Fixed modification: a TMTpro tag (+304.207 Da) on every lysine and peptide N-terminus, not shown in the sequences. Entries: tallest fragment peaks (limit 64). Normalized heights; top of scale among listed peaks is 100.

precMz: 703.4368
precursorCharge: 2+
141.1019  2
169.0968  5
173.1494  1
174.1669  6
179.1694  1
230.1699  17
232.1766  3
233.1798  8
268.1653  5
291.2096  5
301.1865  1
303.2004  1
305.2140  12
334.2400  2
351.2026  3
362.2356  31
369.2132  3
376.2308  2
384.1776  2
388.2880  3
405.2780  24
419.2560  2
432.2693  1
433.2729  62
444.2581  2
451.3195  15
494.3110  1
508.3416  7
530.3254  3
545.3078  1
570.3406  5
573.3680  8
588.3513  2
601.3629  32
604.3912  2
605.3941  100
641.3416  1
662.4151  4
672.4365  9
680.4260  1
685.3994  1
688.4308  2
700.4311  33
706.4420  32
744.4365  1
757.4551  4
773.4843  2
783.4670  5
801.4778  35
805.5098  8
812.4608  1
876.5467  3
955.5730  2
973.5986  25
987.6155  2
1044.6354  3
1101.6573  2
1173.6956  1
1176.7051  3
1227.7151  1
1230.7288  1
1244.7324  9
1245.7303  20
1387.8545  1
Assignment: GAPAVTPGK (prob. 0.99)
Error: +0.3 ppm | Backbone bonds with an ion: 8 of 8 | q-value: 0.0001 | From protein: Treacle protein (Tcof1, O08784) | Protein positions: 390-398 | Species: Mus musculus
Fragment assignments: y(1) = 451.3195 | y(2) = 508.3416 | y(3) = 605.3941 | y(4) = 706.4420 | y(5) = 805.5098 | y(6) = 876.5467 | y(7) = 973.5986 | y(8) = 1044.6354 | b(1) = 362.2356 | b(2) = 433.2729 | b(3) = 530.3254 | b(4) = 601.3629 | b(5) = 700.4311 | b(6) = 801.4778 | y(4)-18 = 688.4308 | b(6)-18 = 783.4670 | a(1) = 334.2400 | a(2) = 405.2780 | a(4) = 573.3680 | a(5) = 672.4365 | a(6) = 773.4843 | internal AP-28 = 141.1019 | internal AP = 169.0968 | internal PAV = 268.1653 | internal PAVT = 369.2132 | tag ion = 305.2140

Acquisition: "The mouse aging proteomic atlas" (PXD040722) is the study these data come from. Organism: Mus musculus. Experimental condition: strain: C57BL/6J; genotype: wild type; mixed in run: ages 6, 15, 24 and 30 months. enzyme=trypsin. The experiment used Orbitrap Fusion Lumos as its mass spectrometer.